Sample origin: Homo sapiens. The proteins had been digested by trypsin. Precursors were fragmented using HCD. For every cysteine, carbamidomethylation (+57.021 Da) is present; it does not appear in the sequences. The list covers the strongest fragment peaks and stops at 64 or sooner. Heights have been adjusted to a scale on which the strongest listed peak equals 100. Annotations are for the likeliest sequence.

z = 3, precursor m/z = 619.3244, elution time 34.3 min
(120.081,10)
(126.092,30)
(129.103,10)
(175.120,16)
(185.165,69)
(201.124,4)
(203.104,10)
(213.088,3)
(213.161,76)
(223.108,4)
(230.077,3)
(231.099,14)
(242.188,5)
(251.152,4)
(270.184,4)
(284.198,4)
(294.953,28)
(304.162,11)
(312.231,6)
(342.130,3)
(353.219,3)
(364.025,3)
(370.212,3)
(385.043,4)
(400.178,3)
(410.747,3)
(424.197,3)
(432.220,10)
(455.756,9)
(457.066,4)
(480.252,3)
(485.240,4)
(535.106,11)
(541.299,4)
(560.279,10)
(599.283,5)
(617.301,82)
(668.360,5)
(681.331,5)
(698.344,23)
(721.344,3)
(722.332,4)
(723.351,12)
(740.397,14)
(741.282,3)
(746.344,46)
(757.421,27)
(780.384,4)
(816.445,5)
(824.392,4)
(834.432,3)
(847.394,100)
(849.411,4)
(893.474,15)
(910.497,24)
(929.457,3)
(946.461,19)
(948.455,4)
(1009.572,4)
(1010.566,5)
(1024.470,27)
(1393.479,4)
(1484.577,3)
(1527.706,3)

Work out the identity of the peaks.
{"y7": 847.394, "y5": 617.301, "b2": 213.161, "a2": 185.165, "y6": 746.344, "Imm-K(ac)-NH3": 126.092, "b8": 910.497, "y8": 946.461, "y1": 175.120, "b8-NH3": 893.474, "b7": 740.397, "int TE": 231.099, "y2": 304.162, "y3": 432.220, "int TE-CO": 203.104, "y4": 560.279, "b8++": 455.756, "b3": 312.231, "int K[+42.0106]V-CO": 242.188, "y5-H2O": 599.283, "b9": 1009.572, "b5": 541.299, "int VT": 201.124, "int K[+42.0106]V": 270.184, "int DAQK[+42.0106]": 485.240, "y7++": 424.197, "y13-NH3": 1527.706, "int TE-H2O": 213.088, "int ND": 230.077, "int AQK[+42.0106]": 370.212}

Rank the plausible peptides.
VLVNDAQK[+42.0106]VTEGQQER, 99%

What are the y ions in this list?
y1, y2, y3, y4, y5, y6, y7 and y8.